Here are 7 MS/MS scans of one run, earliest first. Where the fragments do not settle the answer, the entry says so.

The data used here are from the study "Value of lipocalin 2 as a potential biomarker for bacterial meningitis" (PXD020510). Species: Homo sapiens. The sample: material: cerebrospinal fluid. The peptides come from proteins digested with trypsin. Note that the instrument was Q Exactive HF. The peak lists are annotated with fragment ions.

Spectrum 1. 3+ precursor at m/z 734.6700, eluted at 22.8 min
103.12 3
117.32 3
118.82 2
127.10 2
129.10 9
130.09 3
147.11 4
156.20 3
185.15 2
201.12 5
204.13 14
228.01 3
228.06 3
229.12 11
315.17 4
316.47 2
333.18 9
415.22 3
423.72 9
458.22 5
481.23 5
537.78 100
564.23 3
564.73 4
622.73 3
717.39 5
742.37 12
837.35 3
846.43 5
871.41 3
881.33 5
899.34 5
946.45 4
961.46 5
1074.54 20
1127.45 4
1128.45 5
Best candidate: not identified

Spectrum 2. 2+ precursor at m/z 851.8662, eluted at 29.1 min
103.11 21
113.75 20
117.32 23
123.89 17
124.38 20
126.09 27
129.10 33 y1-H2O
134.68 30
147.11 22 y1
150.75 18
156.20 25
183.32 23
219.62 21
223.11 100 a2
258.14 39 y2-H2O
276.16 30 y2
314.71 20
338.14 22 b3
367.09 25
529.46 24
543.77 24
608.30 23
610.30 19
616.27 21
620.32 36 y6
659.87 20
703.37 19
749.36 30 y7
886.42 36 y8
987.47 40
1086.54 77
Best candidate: SYSCQVM[+15.9949]HEGSTVEK with an M+2 precursor
Confidence in the match: fairly high
Protein: Immunoglobulin lambda-like polypeptide 1 (IGLL1, P15814)
Organism: Homo sapiens

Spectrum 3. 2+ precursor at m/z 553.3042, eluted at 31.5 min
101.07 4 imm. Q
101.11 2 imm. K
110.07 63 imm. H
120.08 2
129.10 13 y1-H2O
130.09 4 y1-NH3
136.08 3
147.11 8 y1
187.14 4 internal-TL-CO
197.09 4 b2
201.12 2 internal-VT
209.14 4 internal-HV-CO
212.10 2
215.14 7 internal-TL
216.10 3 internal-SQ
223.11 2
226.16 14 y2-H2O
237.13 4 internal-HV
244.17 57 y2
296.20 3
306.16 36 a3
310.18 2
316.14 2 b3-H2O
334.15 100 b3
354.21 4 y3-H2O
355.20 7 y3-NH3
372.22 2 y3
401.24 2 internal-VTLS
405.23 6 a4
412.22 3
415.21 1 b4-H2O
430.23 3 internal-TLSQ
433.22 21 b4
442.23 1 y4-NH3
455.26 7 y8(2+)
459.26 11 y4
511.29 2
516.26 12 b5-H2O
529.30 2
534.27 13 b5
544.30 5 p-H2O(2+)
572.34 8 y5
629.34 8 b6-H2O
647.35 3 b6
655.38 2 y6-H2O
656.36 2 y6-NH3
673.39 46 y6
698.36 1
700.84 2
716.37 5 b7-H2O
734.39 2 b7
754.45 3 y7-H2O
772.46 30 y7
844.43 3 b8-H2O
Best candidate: VN(-17.03)HVTLSQPK
Confidence in the match: medium

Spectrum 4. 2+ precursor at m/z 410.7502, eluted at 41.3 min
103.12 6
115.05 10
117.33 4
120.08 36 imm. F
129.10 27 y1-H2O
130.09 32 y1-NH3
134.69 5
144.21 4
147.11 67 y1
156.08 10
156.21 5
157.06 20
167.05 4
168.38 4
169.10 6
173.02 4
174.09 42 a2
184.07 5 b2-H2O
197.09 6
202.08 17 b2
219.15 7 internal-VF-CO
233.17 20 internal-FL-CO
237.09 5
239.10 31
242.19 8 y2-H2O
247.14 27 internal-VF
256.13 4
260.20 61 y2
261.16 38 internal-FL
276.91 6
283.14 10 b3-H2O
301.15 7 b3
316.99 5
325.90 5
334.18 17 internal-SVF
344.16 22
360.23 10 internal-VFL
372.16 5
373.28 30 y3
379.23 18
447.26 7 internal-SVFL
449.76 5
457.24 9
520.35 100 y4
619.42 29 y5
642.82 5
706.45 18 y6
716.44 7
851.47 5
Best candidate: NSVFLIK
Confidence in the match: high
Molecular formula: C39H65N9O10
Protein: Hemopexin (HPX, P02790)
Organism: Homo sapiens
Termini: one end was not made by the enzyme

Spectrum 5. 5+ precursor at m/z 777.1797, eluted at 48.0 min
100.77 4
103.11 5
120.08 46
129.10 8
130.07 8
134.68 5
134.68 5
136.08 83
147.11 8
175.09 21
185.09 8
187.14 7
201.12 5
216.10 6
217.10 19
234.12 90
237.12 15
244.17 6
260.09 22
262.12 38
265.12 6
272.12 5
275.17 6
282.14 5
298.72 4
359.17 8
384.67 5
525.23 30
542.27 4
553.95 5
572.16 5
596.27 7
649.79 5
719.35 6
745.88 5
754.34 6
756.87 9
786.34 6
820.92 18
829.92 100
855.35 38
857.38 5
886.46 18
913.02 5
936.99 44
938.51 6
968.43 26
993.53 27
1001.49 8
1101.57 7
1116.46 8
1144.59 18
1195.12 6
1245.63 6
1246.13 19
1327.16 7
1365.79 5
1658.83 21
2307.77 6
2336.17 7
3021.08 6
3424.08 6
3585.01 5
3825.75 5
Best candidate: unidentified

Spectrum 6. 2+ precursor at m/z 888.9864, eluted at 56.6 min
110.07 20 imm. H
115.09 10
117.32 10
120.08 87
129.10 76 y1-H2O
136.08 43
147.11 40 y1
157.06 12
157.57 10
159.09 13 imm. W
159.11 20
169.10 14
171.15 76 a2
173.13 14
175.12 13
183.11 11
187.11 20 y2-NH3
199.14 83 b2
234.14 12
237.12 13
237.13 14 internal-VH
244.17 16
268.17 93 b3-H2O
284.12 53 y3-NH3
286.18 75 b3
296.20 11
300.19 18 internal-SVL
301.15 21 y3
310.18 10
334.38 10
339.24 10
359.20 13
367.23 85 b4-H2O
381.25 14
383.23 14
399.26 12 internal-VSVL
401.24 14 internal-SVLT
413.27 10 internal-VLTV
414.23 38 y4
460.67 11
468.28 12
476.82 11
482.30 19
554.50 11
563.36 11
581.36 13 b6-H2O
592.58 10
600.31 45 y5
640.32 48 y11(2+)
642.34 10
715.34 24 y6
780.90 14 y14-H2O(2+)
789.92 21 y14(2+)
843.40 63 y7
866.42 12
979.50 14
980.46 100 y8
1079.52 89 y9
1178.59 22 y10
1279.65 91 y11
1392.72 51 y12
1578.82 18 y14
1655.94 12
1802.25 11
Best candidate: VVSVLTVVHQDWLN(-17.03)GK
Confidence in the match: very low

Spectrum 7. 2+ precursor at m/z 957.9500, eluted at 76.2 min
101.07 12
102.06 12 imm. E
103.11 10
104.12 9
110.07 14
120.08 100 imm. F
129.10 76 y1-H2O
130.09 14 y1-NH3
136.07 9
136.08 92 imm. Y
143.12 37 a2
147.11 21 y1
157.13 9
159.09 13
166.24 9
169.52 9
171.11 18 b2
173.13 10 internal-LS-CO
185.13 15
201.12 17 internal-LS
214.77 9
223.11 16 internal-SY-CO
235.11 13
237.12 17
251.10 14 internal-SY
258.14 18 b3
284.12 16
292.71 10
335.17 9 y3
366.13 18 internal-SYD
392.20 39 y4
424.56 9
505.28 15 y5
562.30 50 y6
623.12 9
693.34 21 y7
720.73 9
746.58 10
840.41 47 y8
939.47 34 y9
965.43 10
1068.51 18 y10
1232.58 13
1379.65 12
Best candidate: GLSYDFYEVFMGIGGMK with an M+1 precursor
Confidence in the match: high
Molecular formula: C89H128N18O25S2
Protein: Adenosine deaminase 2 (ADA2, Q9NZK5)
Organism: Homo sapiens